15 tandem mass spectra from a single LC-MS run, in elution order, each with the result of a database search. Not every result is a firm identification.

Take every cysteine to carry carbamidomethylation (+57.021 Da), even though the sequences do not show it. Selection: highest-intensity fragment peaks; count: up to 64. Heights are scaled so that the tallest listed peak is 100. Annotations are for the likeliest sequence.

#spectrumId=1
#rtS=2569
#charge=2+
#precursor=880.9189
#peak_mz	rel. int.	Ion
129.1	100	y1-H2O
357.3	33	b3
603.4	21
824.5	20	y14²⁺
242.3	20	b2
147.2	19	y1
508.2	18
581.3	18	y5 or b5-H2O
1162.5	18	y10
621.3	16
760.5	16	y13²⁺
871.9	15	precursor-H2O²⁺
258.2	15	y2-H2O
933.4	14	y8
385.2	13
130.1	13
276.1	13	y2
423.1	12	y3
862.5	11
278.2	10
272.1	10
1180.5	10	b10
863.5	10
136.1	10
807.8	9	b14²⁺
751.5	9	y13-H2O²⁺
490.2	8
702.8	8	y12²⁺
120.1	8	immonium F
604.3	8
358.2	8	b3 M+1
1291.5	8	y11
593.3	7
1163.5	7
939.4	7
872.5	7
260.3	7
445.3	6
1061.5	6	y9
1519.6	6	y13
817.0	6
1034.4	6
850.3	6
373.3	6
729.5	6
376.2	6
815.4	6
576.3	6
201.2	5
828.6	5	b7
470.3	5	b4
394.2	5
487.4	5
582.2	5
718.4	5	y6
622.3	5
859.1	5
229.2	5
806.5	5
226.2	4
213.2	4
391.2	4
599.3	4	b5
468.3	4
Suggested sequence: LKDLETQSQDGTFEK + a sodium ion in place of a proton (+21.982 Da) (site open)
Estimated probability: 90%

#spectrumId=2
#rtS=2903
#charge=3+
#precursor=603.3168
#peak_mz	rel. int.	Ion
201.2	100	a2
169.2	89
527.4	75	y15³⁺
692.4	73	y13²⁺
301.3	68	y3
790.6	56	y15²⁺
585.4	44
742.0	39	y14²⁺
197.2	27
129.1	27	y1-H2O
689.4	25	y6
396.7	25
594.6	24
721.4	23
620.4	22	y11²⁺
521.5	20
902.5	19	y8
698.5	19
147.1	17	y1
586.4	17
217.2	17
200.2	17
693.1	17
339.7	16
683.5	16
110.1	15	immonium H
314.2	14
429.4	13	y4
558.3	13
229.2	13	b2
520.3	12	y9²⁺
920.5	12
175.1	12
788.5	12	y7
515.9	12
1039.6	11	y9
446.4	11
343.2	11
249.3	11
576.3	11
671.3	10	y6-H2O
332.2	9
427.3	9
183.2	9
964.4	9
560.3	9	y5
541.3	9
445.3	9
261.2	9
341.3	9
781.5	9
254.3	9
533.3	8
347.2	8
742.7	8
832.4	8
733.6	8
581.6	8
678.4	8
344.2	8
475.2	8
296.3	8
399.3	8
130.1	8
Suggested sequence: N(+0.98)IPVGSTVHNVEMKPGK
Estimated probability: 98%
Error: -0.7 ppm
Cleavages seen: 12 of 16

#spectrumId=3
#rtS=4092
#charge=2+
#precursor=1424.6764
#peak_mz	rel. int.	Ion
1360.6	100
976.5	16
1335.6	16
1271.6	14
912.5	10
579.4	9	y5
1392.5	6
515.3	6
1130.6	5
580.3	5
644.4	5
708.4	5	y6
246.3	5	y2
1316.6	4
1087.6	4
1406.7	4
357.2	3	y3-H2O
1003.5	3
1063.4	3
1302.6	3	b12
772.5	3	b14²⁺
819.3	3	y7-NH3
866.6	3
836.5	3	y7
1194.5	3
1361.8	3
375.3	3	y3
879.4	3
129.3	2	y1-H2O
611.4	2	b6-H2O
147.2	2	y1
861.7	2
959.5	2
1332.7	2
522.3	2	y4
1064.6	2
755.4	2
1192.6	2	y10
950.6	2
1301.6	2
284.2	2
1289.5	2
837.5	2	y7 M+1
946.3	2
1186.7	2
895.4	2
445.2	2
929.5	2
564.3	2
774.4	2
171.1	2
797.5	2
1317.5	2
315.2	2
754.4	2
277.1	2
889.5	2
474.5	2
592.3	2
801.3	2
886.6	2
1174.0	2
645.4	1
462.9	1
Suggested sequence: AVIESENSAER(+0.98)DQLLENLQEGM(+15.99)EVK
Estimated probability: 40%
Alternatives: AVIESENSAERDQ(+0.98)LLENLQEGM(+15.99)EVK 30%; AVIESEN(+0.98)SAERDQLLENLQEGM(+15.99)EVK 10%; AVIESENSAERDQLLEN(+0.98)LQEGM(+15.99)EVK 5%; anything else 15%

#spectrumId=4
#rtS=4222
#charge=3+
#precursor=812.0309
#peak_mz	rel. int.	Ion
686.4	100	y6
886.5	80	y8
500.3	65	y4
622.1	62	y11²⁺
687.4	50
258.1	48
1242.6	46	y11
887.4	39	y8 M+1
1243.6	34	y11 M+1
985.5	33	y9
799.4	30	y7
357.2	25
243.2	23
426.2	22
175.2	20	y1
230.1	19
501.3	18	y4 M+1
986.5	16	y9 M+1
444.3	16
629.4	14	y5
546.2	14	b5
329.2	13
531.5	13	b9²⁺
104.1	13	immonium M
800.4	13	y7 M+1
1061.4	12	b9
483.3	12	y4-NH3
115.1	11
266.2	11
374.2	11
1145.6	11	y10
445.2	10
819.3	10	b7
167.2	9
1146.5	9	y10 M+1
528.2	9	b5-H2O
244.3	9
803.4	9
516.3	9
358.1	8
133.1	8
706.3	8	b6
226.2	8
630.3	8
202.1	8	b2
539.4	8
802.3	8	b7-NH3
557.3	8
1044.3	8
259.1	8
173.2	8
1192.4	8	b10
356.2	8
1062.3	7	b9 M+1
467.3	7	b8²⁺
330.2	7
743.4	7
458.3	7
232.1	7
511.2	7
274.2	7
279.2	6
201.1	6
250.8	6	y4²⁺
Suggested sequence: SNQN(+0.98)TCINQMPCVSLGEPVER
Estimated probability: 80%
Alternatives: anything else 20%

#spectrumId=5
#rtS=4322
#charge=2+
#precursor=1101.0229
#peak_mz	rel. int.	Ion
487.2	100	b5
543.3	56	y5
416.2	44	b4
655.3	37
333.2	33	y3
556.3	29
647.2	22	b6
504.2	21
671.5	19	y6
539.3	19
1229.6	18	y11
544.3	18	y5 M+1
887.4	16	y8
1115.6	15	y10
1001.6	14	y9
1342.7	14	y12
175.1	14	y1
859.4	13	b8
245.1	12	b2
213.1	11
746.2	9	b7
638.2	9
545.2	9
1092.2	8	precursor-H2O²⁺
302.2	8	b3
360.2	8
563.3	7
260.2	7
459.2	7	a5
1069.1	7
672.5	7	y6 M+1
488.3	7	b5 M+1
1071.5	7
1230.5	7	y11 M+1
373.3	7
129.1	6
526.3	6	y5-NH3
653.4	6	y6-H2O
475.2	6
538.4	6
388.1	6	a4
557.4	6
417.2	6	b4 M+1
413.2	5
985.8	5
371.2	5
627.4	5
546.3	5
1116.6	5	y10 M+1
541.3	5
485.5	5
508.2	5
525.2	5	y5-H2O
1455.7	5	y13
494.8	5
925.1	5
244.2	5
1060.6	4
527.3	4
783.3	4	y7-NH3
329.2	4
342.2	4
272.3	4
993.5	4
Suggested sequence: FD(-18.01)GNACVLLNNNSEQPIGTR
Estimated probability: 45%
Alternatives: FD(-18.01)GNACVILNNNSEQPIGTR 45%

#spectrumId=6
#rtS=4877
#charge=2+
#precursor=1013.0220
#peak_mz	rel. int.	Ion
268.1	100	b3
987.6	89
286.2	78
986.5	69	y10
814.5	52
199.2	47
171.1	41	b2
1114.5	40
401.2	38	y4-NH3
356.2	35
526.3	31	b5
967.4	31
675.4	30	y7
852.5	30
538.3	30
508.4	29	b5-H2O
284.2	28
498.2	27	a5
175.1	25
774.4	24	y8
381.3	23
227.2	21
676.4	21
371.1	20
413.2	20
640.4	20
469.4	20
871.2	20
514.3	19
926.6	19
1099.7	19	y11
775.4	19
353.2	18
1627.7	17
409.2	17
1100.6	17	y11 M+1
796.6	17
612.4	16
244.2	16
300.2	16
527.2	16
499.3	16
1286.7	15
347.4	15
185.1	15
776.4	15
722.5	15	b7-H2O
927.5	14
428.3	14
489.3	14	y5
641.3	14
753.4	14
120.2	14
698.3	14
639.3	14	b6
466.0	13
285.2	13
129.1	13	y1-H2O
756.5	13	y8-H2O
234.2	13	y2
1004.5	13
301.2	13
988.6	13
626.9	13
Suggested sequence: LGPEEITADIPN(+0.98)VGEAALSK
Estimated probability: 95%
Error: -0.9 ppm
Cleavages seen: 10 of 19

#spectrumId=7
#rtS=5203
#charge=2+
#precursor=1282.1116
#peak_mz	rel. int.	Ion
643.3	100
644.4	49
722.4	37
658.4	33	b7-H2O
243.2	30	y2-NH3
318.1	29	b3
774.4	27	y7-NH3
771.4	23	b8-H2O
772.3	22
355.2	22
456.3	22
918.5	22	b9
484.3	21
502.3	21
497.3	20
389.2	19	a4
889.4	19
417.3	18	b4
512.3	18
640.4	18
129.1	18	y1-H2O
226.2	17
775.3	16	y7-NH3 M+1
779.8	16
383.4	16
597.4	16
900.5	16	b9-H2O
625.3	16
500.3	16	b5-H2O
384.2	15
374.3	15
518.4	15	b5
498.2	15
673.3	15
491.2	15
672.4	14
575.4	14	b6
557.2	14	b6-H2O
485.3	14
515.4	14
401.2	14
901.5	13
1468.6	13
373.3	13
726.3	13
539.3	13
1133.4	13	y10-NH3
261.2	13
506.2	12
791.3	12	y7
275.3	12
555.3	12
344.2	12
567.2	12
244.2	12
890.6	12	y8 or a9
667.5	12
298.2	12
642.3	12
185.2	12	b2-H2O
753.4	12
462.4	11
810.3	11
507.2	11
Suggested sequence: TTDVTGTIELPEGVEMVM(+15.99)PGDN(+0.98)IK
Estimated probability: 15%
Alternatives: TTDVTGTIELPEGVEM(+15.99)VMPGDNIK via the M+1 peak 10%; anything else 75%

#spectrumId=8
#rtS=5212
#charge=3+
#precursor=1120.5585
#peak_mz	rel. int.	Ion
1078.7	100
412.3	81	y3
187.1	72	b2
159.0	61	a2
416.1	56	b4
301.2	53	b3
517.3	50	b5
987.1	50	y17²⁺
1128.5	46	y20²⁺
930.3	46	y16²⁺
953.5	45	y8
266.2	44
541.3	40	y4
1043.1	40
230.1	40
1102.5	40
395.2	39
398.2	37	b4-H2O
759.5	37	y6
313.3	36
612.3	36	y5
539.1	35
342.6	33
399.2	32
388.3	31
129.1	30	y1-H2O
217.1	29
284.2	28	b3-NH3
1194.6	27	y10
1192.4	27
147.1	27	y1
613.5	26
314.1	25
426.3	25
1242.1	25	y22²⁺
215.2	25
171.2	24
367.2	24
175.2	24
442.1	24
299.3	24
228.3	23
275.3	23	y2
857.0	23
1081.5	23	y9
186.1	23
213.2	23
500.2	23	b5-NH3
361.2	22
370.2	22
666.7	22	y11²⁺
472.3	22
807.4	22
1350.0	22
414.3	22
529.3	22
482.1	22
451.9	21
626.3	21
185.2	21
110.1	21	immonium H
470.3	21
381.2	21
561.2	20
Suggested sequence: DANDTGSTDVQVALLTAQIN(+0.98)HLQGHFAEHKK
Estimated probability: 55%
Alternatives: DANDTGSTDVQVALLTAQ(+0.98)INHLQGHFAEHKK 25%; DANDTGSTDVQ(+0.98)VALLTAQINHLQGHFAEHKK 10%

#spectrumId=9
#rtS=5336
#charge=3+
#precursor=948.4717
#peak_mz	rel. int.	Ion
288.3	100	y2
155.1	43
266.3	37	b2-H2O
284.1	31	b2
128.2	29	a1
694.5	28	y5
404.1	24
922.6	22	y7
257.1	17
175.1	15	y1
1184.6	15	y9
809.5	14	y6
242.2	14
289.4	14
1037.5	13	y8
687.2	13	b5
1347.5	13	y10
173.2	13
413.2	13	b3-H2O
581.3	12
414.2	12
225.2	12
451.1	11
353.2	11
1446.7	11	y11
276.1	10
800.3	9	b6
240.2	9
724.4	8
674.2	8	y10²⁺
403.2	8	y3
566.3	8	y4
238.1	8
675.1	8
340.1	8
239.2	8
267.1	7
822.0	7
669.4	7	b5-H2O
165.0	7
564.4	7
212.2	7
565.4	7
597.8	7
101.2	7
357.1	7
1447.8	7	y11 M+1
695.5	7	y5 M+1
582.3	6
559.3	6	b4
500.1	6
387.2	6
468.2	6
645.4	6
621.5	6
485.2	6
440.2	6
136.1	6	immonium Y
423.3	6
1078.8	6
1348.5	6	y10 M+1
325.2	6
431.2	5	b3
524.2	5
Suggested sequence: (+42.01)-LQM(+15.99)QQLQQNNIVYFDLDKYDIR
Estimated probability: 75%
Alternatives: anything else 25%

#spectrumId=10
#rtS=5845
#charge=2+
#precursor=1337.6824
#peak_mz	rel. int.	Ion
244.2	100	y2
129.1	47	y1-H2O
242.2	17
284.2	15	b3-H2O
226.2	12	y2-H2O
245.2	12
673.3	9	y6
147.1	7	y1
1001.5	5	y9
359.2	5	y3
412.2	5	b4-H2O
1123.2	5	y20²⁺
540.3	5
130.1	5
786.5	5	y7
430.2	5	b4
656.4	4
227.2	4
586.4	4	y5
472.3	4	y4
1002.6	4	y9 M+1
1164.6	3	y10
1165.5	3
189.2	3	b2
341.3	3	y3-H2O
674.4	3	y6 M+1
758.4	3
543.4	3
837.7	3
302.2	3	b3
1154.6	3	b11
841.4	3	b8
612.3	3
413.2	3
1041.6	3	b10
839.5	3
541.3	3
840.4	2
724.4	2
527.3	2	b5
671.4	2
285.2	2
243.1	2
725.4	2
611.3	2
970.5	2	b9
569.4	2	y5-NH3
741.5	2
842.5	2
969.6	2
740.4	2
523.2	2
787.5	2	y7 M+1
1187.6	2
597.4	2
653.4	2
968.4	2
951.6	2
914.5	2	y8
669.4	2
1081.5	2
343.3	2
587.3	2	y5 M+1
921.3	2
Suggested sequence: STLKPEGQQ(+0.98)ALDQLYSQLSNLDPK
Estimated probability: 50%
Alternatives: STLKPEGQ(+0.98)QALDQLYSQLSNLDPK 40%

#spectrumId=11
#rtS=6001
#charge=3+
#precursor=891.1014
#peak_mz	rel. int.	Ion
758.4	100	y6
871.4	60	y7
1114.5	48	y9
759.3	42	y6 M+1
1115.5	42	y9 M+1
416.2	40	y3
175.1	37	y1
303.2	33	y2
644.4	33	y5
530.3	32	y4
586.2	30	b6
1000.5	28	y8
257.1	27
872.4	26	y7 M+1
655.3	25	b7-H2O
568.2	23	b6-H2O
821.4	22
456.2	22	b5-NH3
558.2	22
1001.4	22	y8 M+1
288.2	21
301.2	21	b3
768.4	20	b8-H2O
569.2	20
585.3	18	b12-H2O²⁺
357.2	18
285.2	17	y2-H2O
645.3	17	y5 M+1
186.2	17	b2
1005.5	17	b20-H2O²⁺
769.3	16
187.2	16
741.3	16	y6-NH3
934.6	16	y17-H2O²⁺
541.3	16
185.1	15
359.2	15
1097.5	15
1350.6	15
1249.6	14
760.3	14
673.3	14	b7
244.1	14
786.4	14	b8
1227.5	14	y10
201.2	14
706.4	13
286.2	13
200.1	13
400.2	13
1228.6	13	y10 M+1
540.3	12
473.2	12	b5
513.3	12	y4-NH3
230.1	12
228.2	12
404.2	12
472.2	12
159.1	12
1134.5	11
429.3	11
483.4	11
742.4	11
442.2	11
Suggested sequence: NAN(+0.98)DGISIAQTTEGALNEINNNLQR
Estimated probability: 55%
Alternatives: N(+0.98)ANDGISIAQTTEGALNEINNNLQR 40%

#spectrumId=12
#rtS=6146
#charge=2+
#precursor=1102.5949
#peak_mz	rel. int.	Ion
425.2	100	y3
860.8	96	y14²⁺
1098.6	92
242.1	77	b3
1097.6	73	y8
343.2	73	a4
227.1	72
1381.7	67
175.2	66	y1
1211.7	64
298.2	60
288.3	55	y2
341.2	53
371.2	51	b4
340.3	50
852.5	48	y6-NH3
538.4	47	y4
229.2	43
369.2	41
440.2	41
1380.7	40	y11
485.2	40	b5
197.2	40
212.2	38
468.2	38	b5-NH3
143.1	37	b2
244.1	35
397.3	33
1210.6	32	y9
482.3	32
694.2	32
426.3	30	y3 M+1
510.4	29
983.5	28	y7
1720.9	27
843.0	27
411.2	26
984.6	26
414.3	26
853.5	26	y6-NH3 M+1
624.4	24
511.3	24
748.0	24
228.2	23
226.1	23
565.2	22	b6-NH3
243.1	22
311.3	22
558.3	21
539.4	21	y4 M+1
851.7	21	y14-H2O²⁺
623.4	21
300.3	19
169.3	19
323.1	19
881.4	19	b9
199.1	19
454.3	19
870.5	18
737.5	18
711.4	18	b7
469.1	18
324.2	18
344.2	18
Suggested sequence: AAVENPELGLINNW(+31.99)LLHIR
Estimated probability: 85%
Alternatives: anything else 15%
Error: +0.1 ppm
Cleavages seen: 14 of 18

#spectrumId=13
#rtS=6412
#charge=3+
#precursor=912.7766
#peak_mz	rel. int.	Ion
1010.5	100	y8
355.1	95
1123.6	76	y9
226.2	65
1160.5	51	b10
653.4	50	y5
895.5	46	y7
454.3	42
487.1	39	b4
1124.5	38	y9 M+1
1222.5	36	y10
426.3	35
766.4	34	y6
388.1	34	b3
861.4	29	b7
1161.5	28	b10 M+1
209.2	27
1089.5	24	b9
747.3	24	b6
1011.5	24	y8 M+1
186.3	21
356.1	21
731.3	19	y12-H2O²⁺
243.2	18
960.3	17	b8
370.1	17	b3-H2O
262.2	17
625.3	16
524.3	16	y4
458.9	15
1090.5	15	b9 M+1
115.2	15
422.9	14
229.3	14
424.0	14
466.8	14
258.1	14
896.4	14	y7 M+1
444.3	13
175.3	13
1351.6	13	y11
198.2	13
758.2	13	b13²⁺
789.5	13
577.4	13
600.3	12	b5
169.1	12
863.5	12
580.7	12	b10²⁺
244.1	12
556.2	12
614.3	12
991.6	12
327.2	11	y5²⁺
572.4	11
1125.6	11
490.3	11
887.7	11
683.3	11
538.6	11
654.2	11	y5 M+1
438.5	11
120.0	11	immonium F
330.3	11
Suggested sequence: AH(+15.99)YVLM(+15.99)NVEAPQEVIDELETTFR
Estimated probability: 55%
Alternatives: anything else 45%

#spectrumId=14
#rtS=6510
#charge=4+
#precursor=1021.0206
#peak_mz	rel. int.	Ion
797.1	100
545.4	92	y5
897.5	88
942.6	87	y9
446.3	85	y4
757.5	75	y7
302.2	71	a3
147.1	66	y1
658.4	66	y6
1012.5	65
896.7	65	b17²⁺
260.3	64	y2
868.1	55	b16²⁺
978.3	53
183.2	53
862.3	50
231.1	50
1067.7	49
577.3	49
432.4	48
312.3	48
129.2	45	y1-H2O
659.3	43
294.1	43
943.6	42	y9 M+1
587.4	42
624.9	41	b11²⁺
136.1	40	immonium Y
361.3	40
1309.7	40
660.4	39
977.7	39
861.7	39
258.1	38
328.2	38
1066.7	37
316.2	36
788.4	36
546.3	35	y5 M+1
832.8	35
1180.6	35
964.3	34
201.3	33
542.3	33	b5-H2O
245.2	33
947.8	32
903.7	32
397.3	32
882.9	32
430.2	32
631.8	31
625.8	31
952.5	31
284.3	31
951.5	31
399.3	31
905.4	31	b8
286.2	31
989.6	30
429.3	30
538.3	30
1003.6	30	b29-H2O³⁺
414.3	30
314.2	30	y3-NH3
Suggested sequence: ISEETHHALTELSTNAGYPITE(+14.02)TLSGSGDLGQVLVDAIK
Estimated probability: 15%
Alternatives: ISEETHHALTELSTNAGYPITETLSGSGD(+14.02)LGQVLVDAIK 5%; ISEETHHALTE(+14.02)LSTNAGYPITETLSGSGDLGQVLVDAIK 5%; anything else 75%

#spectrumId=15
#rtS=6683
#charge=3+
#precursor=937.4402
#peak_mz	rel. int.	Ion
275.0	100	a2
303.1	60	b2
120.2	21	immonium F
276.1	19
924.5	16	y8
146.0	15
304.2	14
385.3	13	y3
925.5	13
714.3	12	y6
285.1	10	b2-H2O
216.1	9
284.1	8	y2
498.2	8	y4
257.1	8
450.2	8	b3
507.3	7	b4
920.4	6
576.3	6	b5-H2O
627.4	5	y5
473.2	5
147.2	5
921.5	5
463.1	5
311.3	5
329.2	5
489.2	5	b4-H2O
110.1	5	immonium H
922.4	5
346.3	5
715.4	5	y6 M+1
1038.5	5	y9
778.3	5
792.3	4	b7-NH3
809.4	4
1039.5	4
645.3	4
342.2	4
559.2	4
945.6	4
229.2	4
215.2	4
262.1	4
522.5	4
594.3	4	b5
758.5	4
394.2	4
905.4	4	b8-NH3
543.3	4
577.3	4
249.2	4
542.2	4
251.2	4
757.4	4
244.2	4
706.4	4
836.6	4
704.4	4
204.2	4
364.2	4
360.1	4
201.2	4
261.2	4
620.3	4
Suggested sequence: (+26.02)-EFFGSSQLSQFMDQNNPLSEITHK
Estimated probability: 85%
Alternatives: anything else 15%
Error: -1.1 ppm
Cleavages seen: 11 of 23

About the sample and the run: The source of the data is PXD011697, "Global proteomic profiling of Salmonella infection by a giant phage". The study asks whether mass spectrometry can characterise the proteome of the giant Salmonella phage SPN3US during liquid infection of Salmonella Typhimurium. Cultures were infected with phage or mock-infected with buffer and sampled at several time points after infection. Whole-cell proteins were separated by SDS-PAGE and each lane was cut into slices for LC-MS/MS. Sample conditions: organism: Salmonella enterica serovar Typhimurium; material: cells; medium: M9CA medium with glucose. Enzyme used for proteolysis: trypsin. Which instrument? Orbitrap Fusion Lumos. Fragment tolerance: 0.5 m/z.